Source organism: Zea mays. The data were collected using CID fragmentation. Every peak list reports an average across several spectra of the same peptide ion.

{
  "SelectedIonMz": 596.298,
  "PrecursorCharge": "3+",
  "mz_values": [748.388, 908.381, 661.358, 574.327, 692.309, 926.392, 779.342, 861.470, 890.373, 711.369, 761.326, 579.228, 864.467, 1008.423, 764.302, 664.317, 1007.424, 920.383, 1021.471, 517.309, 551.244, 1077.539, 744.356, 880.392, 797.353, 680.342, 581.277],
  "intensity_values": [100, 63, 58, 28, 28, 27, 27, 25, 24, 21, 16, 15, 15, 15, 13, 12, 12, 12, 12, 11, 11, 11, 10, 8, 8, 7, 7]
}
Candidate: EGLC(+57.02)HISELSSGWLAK
Conf.: very strong, 99%
Molecular formula: C78H123N21O25S
Monoisotopic mass: 1785.8720 Da
Intensity explained: 71%
Backbone bonds with an ion: 8 of 15
Residues whose order the peaks leave open: E1-L3, C4-I6, W13-K16
Annotated peaks: 517.31 is y_4, 574.33 is y_5, 661.36 is y_6, 748.39 is y_7, 861.47 is y_8, 1077.54 is y_10, 744.36 is y_13^2, 797.35 is b_7, 926.39 is b_8, 579.23 is b_5-18, 692.31 is b_6-18, 779.34 is b_7-18, 908.38 is b_8-18, 1021.47 is b_9-18